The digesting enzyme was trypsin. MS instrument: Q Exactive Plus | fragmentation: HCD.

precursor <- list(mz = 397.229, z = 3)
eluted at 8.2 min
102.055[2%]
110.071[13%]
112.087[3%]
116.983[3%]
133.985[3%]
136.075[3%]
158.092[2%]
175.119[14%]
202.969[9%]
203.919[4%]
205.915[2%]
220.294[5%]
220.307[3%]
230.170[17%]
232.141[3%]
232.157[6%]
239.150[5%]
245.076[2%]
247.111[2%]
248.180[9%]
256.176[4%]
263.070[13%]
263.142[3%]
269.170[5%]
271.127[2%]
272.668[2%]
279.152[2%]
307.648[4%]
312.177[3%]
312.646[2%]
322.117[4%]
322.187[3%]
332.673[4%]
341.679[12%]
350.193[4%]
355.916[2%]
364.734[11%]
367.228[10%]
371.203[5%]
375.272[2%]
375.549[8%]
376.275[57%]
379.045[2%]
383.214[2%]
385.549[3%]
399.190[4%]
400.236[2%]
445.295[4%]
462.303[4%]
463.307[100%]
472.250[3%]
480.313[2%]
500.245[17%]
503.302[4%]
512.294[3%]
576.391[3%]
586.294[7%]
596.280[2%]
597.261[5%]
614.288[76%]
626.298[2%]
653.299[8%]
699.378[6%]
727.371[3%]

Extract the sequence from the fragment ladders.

The precursor appears at m/z 397.229 with charge 3+; its neutral mass is 1188.665 Da.

Beginning at water plus a proton (19.018), read the y ions from the C-terminus:
y1 376.275: +357.257 = K(+229.16)
y2 463.307: +87.032 = S
y3 576.391: +113.084 = L/I
MH+ exceeds the last y ion by 613.28, corresponding to a gap, left open

From the N-terminus, the b series, with one proton (1.007) as its origin:
b2 256.176: +255.169 = possibly R + V
b3 371.203: +115.027 = D
b4 500.245: +129.042 = E
b5 614.288: +114.043 = N
b6 727.371: +113.083 = L/I
End of the b ladder to MH+ - H2O: 444.29 = possibly K(+229.16) + S

The steps fix [255.169]DENLSK[TMT6plex], where a mass stands for residues that they leave open. L stands for leucine or isoleucine, which have the same mass.

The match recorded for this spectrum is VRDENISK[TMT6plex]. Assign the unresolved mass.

The gap of 255.169 is VR, calculated 255.170.
The whole peptide comes to 1188.667 Da, against 1188.665 measured.

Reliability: near certain
Fragment assignments: y1 376.275; y2 463.307; y2(2+) 232.157; y3 576.391; b2 256.176; b3 371.203; b4 500.245; b5 614.288; b5(2+) 307.648; b6 727.371; y2-18 445.295; b2-17 239.150; b5-18 596.280; b5-17 597.261; b7-17(2+) 399.190; a4 472.250; a5 586.294; a6 699.378; int(DE) 245.076; E immonium 102.055; R-17 immonium 112.087; cleaved tag 230.170